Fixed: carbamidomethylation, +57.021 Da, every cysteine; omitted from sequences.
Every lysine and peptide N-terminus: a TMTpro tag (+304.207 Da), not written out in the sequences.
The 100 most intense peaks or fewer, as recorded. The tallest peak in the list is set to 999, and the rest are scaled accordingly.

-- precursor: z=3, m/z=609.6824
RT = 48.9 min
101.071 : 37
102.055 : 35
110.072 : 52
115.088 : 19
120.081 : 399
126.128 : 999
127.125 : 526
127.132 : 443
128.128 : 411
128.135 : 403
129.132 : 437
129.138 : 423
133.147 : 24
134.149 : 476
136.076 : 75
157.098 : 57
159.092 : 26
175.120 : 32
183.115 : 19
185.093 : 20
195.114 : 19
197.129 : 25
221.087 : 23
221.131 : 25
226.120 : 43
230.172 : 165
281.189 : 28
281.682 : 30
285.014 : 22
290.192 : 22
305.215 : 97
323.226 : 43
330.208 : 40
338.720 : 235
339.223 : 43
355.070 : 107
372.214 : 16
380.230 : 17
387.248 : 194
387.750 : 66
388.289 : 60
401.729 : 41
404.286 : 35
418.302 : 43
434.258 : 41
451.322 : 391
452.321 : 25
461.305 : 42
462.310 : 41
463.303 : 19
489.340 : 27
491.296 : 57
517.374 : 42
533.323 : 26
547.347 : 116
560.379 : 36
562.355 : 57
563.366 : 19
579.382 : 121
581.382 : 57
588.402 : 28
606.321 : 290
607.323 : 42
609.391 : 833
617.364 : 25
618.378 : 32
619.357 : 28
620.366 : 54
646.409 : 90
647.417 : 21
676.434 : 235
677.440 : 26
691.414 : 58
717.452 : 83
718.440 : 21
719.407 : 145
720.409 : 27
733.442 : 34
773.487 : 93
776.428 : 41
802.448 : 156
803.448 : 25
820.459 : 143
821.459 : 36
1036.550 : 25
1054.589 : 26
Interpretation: WDLTFSPPQK (prob. 0.99)
PTMs: only the fixed ones
Chemical formula: C74[13C]14H133N15[15N]4O22
Mass error: +1.6 ppm
Cleavages seen: 8 of 9
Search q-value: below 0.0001
Protein match: Junctophilin-3 (Jph3, Q9ET77)
Residues: 689-698
Measured neutral mass: 1826.025 Da
Peak labels: 101.071 [imm. Q] | 120.081 [imm. F] | 126.128 [tag reporter] | 127.125 [tag reporter] | 127.132 [tag reporter] | 128.128 [tag reporter] | 128.135 [tag reporter] | 129.132 [tag reporter] | 129.138 [tag reporter] | 133.147 [tag reporter] | 134.149 [tag reporter] | 157.098 [internal SP-28] | 159.092 [imm. W] | 185.093 [internal SP] | 195.114 [internal PP] | 226.120 [internal PQ] | 281.682 [y2-17^2+] | 290.192 [y2^2+] | 305.215 [tag ion] | 330.208 [y3-17^2+] | 338.720 [y3^2+] | 339.223 [y3^2+ 13C] | 387.248 [y4^2+] | 387.750 [y4^2+ 13C] | 451.322 [y1] | 452.321 [y1 13C] | 463.303 [a1] | 491.296 [b1] | 562.355 [y2-17] | 579.382 [y2] | 606.321 [b2] | 607.323 [b2 13C] | 676.434 [y3] | 677.440 [y3 13C] | 691.414 [a3] | 719.407 [b3] | 720.409 [b3 13C] | 773.487 [y4] | 802.448 [b4-18] | 803.448 [b4-18 13C] | 820.459 [b4] | 821.459 [b4 13C] | 1036.550 [b6-18]

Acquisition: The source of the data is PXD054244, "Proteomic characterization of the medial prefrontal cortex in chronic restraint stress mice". Origin (species): Mus musculus. The sample: material: medial prefrontal cortex. The proteins underwent trypsin digestion. Acquisition instrument: Orbitrap Fusion Lumos.